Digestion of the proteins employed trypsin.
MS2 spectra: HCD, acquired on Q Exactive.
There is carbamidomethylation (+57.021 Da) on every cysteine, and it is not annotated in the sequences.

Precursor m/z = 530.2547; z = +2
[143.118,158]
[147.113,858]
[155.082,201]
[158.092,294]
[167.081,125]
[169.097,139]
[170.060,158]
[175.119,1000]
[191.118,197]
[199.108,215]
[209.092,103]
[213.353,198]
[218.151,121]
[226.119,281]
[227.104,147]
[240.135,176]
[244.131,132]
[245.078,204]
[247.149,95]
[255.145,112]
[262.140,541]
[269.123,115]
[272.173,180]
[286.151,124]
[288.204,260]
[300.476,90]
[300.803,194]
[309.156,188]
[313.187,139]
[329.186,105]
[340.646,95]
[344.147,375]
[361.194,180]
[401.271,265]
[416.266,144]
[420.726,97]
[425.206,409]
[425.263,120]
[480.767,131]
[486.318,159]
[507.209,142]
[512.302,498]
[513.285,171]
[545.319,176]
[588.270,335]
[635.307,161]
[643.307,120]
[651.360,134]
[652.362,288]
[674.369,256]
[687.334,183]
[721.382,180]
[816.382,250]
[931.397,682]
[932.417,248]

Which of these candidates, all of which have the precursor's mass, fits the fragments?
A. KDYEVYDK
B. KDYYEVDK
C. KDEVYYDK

Final answer: C, KDEVYYDK.

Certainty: 99%
Peaks accounted for: 147.113 y1 | 262.140 y2 | 425.206 y3 | 588.270 y4 | 687.334 y5 | 816.382 y6 | 931.397 y7 | 244.131 b2 | 635.307 b5 | 226.119 b2-H2O | 227.104 b2-NH3 | 309.156 b5-H2O(2+) | 344.147 DEV internal | 507.209 DEVY internal